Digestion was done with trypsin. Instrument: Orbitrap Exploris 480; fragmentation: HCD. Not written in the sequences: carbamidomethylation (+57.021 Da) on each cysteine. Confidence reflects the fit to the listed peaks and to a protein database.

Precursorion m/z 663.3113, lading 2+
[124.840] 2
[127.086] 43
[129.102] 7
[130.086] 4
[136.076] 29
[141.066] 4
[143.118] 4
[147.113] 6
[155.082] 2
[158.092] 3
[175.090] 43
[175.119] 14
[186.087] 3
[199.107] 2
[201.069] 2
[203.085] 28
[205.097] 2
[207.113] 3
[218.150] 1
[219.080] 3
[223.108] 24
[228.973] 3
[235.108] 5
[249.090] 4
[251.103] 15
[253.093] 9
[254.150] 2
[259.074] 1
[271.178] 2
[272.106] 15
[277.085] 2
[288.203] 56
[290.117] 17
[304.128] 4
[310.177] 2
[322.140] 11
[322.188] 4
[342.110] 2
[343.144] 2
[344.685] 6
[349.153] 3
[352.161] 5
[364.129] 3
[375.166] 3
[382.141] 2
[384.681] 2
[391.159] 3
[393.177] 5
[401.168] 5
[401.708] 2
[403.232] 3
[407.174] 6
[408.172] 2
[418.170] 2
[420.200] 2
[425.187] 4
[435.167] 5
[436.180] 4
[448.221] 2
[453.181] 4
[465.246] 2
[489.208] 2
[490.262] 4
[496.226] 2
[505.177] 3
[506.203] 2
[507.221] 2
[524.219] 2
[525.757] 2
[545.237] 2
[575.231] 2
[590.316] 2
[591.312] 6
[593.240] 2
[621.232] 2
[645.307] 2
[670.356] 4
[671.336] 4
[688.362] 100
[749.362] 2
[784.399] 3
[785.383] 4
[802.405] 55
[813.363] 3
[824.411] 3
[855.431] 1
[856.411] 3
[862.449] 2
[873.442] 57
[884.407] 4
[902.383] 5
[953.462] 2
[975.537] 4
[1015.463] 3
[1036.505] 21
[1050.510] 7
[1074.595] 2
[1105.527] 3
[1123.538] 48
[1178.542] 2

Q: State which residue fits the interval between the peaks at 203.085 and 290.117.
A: gap=87.032; residue=serine (S); residue mass=87.032

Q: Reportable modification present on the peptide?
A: No, there is none to report.

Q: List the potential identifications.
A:
- AMSYANPTSDIR | 99%

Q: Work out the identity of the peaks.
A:
  136.076 imm Y
  158.092 y1-NH3+
  175.090 a2+
  175.119 y1+
  186.087 AN internal
  199.107 PT internal
  201.069 MS-H2O internal
  203.085 b2+
  207.113 YA-CO internal
  219.080 MS internal
  223.108 SY-CO internal
  235.108 YA internal
  251.103 SY internal
  271.178 y2-NH3+
  272.106 b3-H2O+
  288.203 y2+
  290.117 b3+
  304.128 SYA-H2O internal
  322.140 SYA internal
  344.685 y6++
  349.153 YAN internal
  382.141 MSY internal
  401.168 PTSD internal
  401.708 y7++
  403.232 y3+
  425.187 a4+
  435.167 b4-H2O+
  436.180 SYAN internal
  453.181 b4+
  490.262 y4+
  496.226 a5+
  506.203 b5-H2O+
  524.219 b5+
  591.312 y5+
  621.232 b6-NH3+
  670.356 y6-H2O+
  671.336 y6-NH3+
  688.362 y6+
  784.399 y7-H2O+
  785.383 y7-NH3+
  802.405 y7+
  855.431 y8-H2O+
  856.411 y8-NH3+
  873.442 y8+
  1036.505 y9+
  1105.527 y10-H2O+
  1123.538 y10+

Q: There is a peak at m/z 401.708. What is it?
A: mz=401.708; ion=y7++; description=the last 7 residues (NPTSDIR), charge 2+

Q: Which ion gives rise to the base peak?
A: m/z 688.362 is identified as y6+, representing the last 6 residues (PTSDIR), charge 1+.

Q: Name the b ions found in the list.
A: b2, b3, b4 and b5.

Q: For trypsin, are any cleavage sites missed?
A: There are none.